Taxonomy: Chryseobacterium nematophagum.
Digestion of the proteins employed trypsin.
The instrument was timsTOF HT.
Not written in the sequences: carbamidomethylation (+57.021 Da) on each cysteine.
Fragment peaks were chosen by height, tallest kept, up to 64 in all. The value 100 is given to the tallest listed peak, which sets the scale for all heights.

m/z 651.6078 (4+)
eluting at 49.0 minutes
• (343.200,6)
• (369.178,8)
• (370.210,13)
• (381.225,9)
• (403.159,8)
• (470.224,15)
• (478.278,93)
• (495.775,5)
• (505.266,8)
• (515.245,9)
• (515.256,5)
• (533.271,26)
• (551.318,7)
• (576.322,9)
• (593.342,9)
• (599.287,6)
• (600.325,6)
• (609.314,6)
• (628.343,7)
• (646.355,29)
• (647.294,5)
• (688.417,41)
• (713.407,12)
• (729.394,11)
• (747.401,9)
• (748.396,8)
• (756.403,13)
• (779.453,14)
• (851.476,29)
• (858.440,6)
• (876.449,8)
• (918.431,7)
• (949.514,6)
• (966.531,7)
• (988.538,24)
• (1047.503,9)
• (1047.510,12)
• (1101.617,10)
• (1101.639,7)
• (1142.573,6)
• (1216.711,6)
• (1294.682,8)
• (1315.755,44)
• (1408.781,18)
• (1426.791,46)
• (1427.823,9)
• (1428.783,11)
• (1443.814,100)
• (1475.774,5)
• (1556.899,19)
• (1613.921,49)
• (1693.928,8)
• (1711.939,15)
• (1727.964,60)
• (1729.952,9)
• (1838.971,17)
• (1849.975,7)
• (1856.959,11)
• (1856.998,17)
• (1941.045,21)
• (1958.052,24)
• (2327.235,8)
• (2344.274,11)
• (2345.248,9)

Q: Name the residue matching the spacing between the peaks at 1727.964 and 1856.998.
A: The observed gap, 129.034, agrees with the residue mass of glutamate (E), 129.043.

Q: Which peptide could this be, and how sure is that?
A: LQQYLTENGIQTLIHYPIPPHK, 99%

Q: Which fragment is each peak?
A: 343.200 -> internal IQT; 370.210 -> b3; 381.225 -> y3; 478.278 -> y4; 533.271 -> b4; 551.318 -> y9++; 628.343 -> b5-H2O; 646.355 -> b5; 688.417 -> y6; 713.407 -> y12-H2O++; 729.394 -> b6-H2O; 747.401 -> b6; 851.476 -> y7; 858.440 -> b7-H2O; 876.449 -> b7; 988.538 -> y8; 1047.510 -> b9; 1101.617 -> y9; 1315.755 -> y11; 1426.791 -> y12-NH3; 1443.814 -> y12; 1556.899 -> y13; 1613.921 -> y14; 1727.964 -> y15; 1856.998 -> y16; 1958.052 -> y17; 2345.248 -> y20-NH3

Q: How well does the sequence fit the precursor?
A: Error +4.3 ppm vs. calculated m/z 651.6050.

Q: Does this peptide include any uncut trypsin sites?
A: No.

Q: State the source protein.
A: DegT/DnrJ/EryC1/StrS family aminotransferase (D1631_01865, A0A3M7TD24), residues 299 to 320; it is shared, with other genes numbering 1.

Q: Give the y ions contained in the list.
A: y3, y4, y6, y7, y8, y9, y11, y12, y13, y14, y15, y16 and y17.